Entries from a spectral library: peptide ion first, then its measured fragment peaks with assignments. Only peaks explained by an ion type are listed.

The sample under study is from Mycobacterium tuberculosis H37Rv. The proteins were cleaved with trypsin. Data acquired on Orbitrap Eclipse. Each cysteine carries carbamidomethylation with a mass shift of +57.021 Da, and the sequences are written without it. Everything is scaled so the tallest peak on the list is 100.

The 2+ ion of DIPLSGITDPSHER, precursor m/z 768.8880
110.07 <16> <imm(H)>
175.12 <41> <y1>
201.12 <35> <a2>
625.31 <100> <y5>
654.83 <40> <y12^2>
841.38 <41> <y7>
1011.49 <34> <y9>
1098.52 <61> <y10>
1211.61 <19> <y11>
Estimated confidence: very strong